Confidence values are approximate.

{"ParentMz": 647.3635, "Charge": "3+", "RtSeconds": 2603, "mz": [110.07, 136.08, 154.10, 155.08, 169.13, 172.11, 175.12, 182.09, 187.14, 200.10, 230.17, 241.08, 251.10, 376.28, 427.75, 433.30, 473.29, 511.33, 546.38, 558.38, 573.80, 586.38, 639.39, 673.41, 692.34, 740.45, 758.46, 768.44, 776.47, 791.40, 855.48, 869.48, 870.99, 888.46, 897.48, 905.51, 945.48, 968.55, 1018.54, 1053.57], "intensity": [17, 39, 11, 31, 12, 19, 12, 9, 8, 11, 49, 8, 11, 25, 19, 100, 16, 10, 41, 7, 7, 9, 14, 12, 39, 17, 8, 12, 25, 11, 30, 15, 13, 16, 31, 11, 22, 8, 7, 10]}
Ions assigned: 136.08 = immonium Y, 172.11 = a2, 182.09 = b2-H2O, 200.10 = b2, 230.17 = tag ion, 376.28 = y1, 427.75 = b6-H2O++, 433.30 = y2, 473.29 = K(tmt)D internal, 546.38 = y3, 558.38 = SLK(tmt) internal, 573.80 = b8-H2O++, 586.38 = LK(tmt)D internal, 673.41 = SLK(tmt)D internal, 740.45 = b5-NH3, 758.46 = y5-H2O, 776.47 = y5, 855.48 = b6-NH3, 870.99 = y11++, 905.51 = y6, 1018.54 = b7-NH3
Best hit: QASLK(tmt)DYEETIGK(tmt)
Match confidence: 0.99
Modified residues: a TMT 6/10/11-plex tag on K5 and a TMT 6/10/11-plex tag on K13 | Mass error: +1.0 ppm | Intensity explained: 62% | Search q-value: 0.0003 | Source protein: Alpha-aminoadipic semialdehyde dehydrogenase (Aldh7a1, Q9DBF1) | Position in protein: 82-94 | Taxon: Mus musculus

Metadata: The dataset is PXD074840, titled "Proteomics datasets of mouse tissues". Source organism: Mus musculus. Protein digestion was performed with trypsin. MS instrument: Orbitrap Exploris 240 | fragmentation: HCD.